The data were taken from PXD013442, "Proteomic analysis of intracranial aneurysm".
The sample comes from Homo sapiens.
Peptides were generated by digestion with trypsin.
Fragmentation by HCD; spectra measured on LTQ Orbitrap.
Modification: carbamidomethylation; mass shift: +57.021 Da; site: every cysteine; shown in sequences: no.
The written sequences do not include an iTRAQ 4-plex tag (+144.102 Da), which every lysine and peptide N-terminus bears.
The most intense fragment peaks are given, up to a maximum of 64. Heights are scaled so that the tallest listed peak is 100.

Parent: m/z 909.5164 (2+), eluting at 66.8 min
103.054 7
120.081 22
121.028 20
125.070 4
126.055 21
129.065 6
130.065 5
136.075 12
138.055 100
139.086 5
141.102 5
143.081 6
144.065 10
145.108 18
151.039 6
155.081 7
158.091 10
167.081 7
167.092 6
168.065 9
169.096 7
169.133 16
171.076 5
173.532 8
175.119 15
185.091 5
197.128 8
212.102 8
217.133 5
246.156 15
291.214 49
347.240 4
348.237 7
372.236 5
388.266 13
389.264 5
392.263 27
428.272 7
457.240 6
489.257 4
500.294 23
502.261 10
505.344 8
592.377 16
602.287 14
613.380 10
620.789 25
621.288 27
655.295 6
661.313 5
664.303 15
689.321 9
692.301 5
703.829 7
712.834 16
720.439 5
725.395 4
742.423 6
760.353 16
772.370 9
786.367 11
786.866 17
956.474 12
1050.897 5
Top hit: VQQLEEQVQSLTK
Match confidence: high, 99%
PTMs: only the fixed ones; Mass error: +2.4 ppm; Bonds covered: 9 of 12; Source protein: EMILIN-1 (EMILIN1, Q9Y6C2); Organism: Homo sapiens; Order taken from the database: V1-Q2, E6-V8
Annotated peaks:
whole tag 145.108
y(1) 291.214
b(2) 372.236
y(2) 392.263
b(3) 500.294
y(3) 505.344
y(4) 592.377
b(4) 613.380
y(5) 720.439
b(5)-NH3 725.395
b(5) 742.423